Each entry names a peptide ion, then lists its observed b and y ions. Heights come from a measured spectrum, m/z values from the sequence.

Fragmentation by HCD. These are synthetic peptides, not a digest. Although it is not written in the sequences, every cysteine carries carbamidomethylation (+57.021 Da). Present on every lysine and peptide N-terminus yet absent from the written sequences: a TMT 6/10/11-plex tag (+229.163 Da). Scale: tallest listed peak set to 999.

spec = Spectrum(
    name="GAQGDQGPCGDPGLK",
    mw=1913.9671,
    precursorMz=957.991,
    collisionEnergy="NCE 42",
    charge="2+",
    msms=[(643.434, 999, "y4"), (658.336, 549, "b5"), (376.276, 519, "y1"), (358.229, 330, "b2"), (287.192, 290, "b1"), (486.287, 270, "b3"), (786.394, 120, "b6"), (546.381, 110, "y3"), (843.416, 90, "b7"), (489.360, 80, "y2"), (543.309, 80, "b4"), (1272.548, 80, "b11"), (1129.587, 20, "y9"), (1100.499, 10, "b9"), (1157.521, 10, "b10")]
)

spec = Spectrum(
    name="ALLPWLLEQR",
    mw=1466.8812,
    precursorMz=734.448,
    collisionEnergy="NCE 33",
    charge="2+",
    msms=[(941.520, 999, "y7"), (527.375, 759, "b3"), (414.291, 659, "b2"), (301.207, 350, "b1"), (1167.688, 270, "y9"), (1054.604, 250, "y8"), (175.119, 230, "y1"), (810.508, 230, "b5"), (923.592, 220, "b6"), (303.178, 200, "y2"), (1036.676, 110, "b7"), (1165.718, 70, "b8"), (1293.777, 60, "b9"), (432.220, 30, "y3"), (658.388, 30, "y5"), (844.468, 30, "y6")]
)

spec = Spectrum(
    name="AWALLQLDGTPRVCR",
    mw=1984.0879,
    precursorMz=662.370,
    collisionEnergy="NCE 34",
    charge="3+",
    msms=[(423.224, 999, "y7++"), (671.408, 288, "b4"), (558.324, 135, "b3"), (784.492, 119, "b5"), (1140.661, 119, "b8"), (301.207, 102, "b1"), (175.119, 85, "y1"), (842.951, 68, "y14++"), (912.550, 68, "b6"), (487.287, 51, "b2"), (749.912, 51, "y13++"), (344.190, 34, "y5++"), (601.309, 34, "y10++"), (714.393, 34, "y12++"), (845.441, 34, "y7"), (905.995, 34, "b14++"), (434.218, 17, "y3"), (480.738, 17, "y8++"), (657.851, 17, "y11++")]
)

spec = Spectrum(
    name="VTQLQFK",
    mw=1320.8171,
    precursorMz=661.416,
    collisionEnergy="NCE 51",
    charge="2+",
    msms=[(329.239, 999, "b1"), (558.345, 769, "b3"), (430.286, 559, "b2"), (376.276, 410, "y1"), (523.344, 260, "y2"), (671.429, 120, "b4"), (651.403, 100, "y3"), (764.487, 80, "y4")]
)

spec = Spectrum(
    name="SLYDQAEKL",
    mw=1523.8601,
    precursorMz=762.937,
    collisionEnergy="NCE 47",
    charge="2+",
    msms=[(317.202, 999, "b1"), (708.377, 549, "b4"), (430.286, 390, "b2"), (489.360, 180, "y2"), (593.350, 140, "b3"), (836.435, 130, "b5"), (618.402, 70, "y3"), (689.440, 70, "y4"), (907.472, 60, "b6"), (817.498, 30, "y5"), (1036.515, 30, "b7"), (932.525, 20, "y6"), (1095.588, 20, "y7")]
)

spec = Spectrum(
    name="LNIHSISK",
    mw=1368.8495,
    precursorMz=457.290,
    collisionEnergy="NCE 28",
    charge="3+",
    msms=[(457.287, 999, "y6++"), (463.308, 159, "y2"), (397.740, 147, "b5++"), (570.381, 146, "b3"), (663.424, 144, "y4"), (354.224, 100, "b4++"), (576.392, 81, "y3"), (376.276, 41, "y1"), (400.745, 25, "y5++"), (343.254, 16, "b1"), (454.282, 14, "b6++"), (707.440, 14, "b4"), (497.798, 8, "b7++"), (800.483, 5, "y5")]
)

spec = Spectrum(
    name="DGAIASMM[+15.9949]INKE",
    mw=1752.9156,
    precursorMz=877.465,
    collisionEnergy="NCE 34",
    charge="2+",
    msms=[(473.256, 999, "b3"), (345.197, 829, "b1"), (586.340, 699, "b4"), (657.377, 509, "b5"), (619.361, 430, "y3"), (744.409, 360, "b6"), (505.318, 310, "y2"), (875.449, 280, "b7"), (402.219, 240, "b2"), (732.445, 230, "y4"), (803.938, 70, "b11++"), (1022.485, 50, "b8"), (1168.590, 50, "y8"), (879.481, 40, "y5"), (1097.553, 40, "y7"), (1010.521, 30, "y6"), (1409.733, 30, "y11"), (148.060, 20, "y1")]
)